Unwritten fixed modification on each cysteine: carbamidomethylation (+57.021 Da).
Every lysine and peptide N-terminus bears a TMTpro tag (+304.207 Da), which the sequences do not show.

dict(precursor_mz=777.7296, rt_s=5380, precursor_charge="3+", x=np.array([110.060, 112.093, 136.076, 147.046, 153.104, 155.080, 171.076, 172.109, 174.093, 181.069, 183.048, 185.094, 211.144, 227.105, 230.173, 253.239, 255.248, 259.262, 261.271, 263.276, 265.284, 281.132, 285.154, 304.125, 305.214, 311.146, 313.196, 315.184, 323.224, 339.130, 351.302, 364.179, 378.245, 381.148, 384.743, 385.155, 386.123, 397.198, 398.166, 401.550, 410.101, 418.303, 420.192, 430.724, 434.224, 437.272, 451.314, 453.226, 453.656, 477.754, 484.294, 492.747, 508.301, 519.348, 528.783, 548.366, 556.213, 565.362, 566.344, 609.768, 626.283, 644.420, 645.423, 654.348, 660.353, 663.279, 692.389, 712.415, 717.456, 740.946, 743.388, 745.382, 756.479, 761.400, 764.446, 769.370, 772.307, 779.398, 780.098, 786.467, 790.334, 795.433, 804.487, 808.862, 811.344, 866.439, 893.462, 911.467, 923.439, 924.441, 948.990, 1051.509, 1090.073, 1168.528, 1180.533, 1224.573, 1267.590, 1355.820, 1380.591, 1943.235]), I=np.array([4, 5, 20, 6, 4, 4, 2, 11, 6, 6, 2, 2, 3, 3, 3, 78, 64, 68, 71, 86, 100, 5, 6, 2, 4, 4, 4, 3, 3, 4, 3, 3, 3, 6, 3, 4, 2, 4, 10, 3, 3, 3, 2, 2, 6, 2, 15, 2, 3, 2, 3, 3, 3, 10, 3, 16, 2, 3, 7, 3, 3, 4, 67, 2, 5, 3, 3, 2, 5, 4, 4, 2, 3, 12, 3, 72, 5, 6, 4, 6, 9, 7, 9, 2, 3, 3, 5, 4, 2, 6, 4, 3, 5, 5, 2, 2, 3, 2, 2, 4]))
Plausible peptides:
  SDFDPGQDTYQQPPK: almost certain, 99%
Modifications: only the fixed ones
Elemental formula: C91[13C]14H157N21[15N]4O34
Calculated monoisotopic mass: 2330.1676 Da
Error: -0.3 ppm
Bond coverage: 8 of 14
Precursor neutral mass: 2330.167 Da
Stretches of unproven order: S1-F3, P5-G6, D8-T9, Y10-Q12
Ions assigned: 136.076 [immonium Y], 305.214 [cleaved tag], 451.314 [y(1)], 548.366 [y(2)], 645.423 [y(3)], 654.348 [b(3)], 769.370 [b(4)], 923.439 [b(6)], 1051.509 [b(7)], 1267.590 [b(9)]

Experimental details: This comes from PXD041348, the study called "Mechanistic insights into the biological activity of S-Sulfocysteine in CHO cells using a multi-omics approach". The sample is from Cricetulus griseus. Conditions of this sample: run type: fraction series; strain: CHO-K1 GS; material: cells; extract: tryptic peptides, high pH reversed-phase fraction; fraction: fraction 1. Digestion: trypsin. Spectra were acquired on timsTOF Pro.